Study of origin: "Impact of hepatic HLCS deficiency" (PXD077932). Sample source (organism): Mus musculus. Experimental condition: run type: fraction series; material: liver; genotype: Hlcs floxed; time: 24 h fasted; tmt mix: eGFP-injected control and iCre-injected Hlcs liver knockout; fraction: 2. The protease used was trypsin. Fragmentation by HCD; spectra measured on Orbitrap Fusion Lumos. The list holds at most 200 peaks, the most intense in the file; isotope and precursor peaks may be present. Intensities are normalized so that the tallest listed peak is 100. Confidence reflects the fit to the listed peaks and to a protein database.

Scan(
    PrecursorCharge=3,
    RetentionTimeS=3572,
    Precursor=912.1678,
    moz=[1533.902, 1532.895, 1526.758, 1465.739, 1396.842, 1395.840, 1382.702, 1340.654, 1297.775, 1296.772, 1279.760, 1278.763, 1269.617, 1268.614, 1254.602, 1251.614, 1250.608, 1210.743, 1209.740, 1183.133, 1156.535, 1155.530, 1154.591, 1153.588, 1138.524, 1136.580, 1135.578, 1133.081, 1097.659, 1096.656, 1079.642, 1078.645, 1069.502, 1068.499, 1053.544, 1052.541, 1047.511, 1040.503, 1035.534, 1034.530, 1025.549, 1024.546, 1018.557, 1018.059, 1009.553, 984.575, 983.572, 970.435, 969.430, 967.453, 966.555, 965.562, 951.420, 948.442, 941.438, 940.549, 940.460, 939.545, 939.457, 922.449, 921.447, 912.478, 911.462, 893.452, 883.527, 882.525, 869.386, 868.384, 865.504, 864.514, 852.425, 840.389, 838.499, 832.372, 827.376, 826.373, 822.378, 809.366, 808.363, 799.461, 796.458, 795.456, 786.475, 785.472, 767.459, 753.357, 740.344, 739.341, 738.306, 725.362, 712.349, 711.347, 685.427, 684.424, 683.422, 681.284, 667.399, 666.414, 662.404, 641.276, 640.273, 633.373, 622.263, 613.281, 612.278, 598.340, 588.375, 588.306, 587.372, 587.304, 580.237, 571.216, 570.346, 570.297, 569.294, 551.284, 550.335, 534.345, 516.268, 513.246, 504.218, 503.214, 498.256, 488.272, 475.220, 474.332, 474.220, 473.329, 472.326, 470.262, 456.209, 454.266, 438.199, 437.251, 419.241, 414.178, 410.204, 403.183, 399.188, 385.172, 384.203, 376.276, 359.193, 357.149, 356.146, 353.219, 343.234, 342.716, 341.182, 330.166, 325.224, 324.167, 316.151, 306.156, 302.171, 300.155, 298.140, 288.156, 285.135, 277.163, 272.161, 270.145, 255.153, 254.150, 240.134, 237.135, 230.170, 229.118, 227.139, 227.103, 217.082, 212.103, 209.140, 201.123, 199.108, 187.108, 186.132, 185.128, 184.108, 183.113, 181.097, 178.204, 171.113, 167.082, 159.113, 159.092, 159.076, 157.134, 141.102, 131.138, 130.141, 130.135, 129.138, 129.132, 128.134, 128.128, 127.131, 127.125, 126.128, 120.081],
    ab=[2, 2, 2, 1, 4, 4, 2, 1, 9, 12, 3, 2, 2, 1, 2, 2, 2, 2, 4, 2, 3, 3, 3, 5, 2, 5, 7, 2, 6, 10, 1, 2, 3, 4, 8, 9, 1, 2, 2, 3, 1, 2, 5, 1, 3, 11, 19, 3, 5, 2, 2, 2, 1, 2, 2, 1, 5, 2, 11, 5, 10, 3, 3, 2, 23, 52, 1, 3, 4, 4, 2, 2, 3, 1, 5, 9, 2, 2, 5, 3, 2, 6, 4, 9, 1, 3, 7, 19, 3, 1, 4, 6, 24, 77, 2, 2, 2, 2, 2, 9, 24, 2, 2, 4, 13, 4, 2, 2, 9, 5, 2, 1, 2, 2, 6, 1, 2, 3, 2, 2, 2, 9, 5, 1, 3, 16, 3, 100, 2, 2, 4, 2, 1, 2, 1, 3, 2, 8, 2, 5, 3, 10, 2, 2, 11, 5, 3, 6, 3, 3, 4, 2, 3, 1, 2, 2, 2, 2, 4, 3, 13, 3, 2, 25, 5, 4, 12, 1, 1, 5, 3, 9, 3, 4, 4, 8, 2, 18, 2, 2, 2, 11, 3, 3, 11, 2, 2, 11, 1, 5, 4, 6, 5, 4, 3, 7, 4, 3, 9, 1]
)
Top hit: IASVTDIPEEFHVSLLTPTPNPK(+229.16) (0.99)
PTMs: a TMT 6/10/11-plex tag on K23; Mass error: +0.9 ppm; Matched intensity: 72%; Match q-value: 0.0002; Protein's organism: Mus musculus; Observed mass: 2733.482 Da; Residues the ladder does not order: I1-A2, V4-D6, P8-F11
What each peak is: F immonium 120.081 | reporter 126.128 | reporter 127.125 | reporter 127.131 | reporter 128.128 | reporter 128.134 | reporter 129.132 | reporter 129.138 | reporter 130.135 | reporter 130.141 | reporter 131.138 | a2 157.134 | int AS 159.076 | int SV-CO 159.113 | int TP-CO 171.113 | int TP-H2O 181.097 | int VT-H2O 183.113 | int PN-CO 184.108 | b2 185.128 | b2 13C 186.132 | int SV 187.108 | int TP 199.108 | int VT 201.123 | int HV-CO 209.140 | int PN 212.103 | int TD 217.082 | int PE 227.103 | int DI 229.118 | tag ion 230.170 | int HV 237.135 | b3-H2O 254.150 | b3-H2O 13C 255.153 | int SVT-H2O 270.145 | b3 272.161 | int FH 285.135 | int SVT 288.156 | int VTD-H2O 298.140 | int TPT 300.155 | int HVS-H2O 306.156 | int VTD 316.151 | int HVS 324.167 | int TDI 330.166 | y4^2 342.716 | b4-H2O 353.219 | int PEE 356.146 | int PEE 13C 357.149 | int ASVT 359.193 | y1 376.276 | int FHV 384.203 | int SVTD 403.183 | int PTPN 410.204 | int EFH 414.178 | int HVSL 437.251 | b5-H2O 454.266 | y2 473.329 | y2 13C 474.332 | int PEEF 503.214 | int PEEF 13C 504.218 | int EFHV 513.246 | b6-H2O 569.294 | b6-H2O 13C 570.297 | y3-NH3 570.346 | b6 587.304 | y3 587.372 | b6 13C 588.306 | y3 13C 588.375 | int PEEFH 640.273 | int PEEFH 13C 641.276 | y4-H2O 666.414 | y4-NH3 667.399 | y4 684.424 | y4 13C 685.427 | int PEEFHV 739.341 | int PEEFHV 13C 740.344 | y5-H2O 767.459 | y5 785.472 | y5 13C 786.475 | y6-H2O 864.514 | y6-NH3 865.504 | y6 882.525 | y6 13C 883.527 | y7-H2O 965.562 | y7-NH3 966.555 | y7 983.572 | y7 13C 984.575 | y16-NH3^2 1009.553 | y16^2 1018.059 | y8-H2O 1078.645 | y8-H2O 13C 1079.642 | y8 1096.656 | y8 13C 1097.659 | y9 1209.740 | y9 13C 1210.743 | y10-H2O 1278.763 | y10-H2O 13C 1279.760 | y10 1296.772 | y10 13C 1297.775 | y11 1395.840 | y11 13C 1396.842 | y12 1532.895 | y12 13C 1533.902